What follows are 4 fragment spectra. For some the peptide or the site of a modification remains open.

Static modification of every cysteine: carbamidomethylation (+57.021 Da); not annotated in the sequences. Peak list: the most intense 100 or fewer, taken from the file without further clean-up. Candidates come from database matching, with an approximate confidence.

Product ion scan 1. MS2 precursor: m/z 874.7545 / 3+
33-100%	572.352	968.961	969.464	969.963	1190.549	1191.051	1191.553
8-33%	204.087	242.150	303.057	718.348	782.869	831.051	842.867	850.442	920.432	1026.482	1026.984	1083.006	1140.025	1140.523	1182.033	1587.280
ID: IQTNNNPFQEEQRGDYDLNAVR at M+1
Certainty: 90%
Bonds covered: 9 of 21
From protein: Isoform 4 of Transcription factor p65 (RELA, Q04206-4)
Residues: 134-155
Identified fragments: y5 572.352 | y7 850.442 | y12(2+) 718.348 | y13(2+) 782.869 | y15(2+) 920.432 | y16(2+) 968.961 | y18(2+) 1083.006 | y19(2+) 1140.025 | y20(2+) 1190.549 | b2 242.150 | y20-NH3(2+) 1182.033 | y16(2+) iso1 969.464 | y16(2+) iso2 969.963 | y19(2+) iso1 1140.523 | y20(2+) iso1 1191.051 | y20(2+) iso2 1191.553

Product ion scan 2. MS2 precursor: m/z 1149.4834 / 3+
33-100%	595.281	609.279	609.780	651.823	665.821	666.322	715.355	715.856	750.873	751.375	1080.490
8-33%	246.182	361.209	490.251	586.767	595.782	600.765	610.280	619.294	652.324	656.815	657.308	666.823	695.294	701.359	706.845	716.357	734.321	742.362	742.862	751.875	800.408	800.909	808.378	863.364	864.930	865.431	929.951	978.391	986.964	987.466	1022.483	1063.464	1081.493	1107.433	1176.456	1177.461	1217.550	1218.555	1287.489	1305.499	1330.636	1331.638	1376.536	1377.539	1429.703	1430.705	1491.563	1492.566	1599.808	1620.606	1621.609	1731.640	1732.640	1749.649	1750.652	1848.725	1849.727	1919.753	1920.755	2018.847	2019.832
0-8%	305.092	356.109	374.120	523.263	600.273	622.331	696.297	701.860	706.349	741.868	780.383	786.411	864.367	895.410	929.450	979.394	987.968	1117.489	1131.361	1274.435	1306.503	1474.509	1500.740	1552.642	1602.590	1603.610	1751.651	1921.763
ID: no reliable match

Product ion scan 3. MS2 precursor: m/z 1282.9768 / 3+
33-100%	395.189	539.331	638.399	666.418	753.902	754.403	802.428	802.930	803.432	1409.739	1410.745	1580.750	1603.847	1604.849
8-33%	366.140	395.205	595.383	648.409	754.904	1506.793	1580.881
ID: FSQSS[Phospho]HLLTHMKTHRGATAAPGSGSAPAPAPKPEAAAK at M+1
Certainty: 15%
Close rivals: FSQS[Phospho]SHLLTHMKTHRGATAAPGSGSAPAPAPKPEAAAK at M+1 15%; FS[Phospho]QSSHLLTHMKTHRGATAAPGSGSAPAPAPKPEAAAK at M+1 15%; FSQSSHLLTHMKTHRGAT[Phospho]AAPGSGSAPAPAPKPEAAAK at M+1 5%
Localization is not certain.
Identified fragments (first sequence): y17 1506.793 | y17(2+) 753.902 | y18 1603.847 | y18(2+) 802.428 | y17(2+) iso1 754.403 | y17(2+) iso2 754.904 | y18(2+) iso1 802.930 | y18(2+) iso2 803.432 | y18 iso1 1604.849

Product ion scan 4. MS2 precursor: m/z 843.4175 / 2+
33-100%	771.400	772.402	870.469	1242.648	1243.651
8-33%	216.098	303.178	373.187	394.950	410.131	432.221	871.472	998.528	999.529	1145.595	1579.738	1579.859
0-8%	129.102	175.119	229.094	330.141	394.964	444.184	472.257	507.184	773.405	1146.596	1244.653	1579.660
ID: TNNNPFQVPIEEQR
Certainty: 99%
Bonds covered: 10 of 13
From protein: Transcription factor p65 (RELA, Q04206)
Residues: 136-149
Identified fragments: y1 175.119 | y2 303.178 | y3 432.221 | y6 771.400 | y7 870.469 | y8 998.528 | y9 1145.595 | y10 1242.648 | b2 216.098 | b3 330.141 | b4 444.184 | int(NN) 229.094 | int(PFQ) 373.187 | int(PFQV) 472.257 | y6 iso1 772.402 | y6 iso2 773.405 | y7 iso1 871.472 | y8 iso1 999.529 | y9 iso1 1146.596 | y10 iso1 1243.651 | y10 iso2 1244.653

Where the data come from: Species of origin: Homo sapiens. Digestion of the proteins employed trypsin. Note that the data were acquired on Q Exactive HF with HCD fragmentation.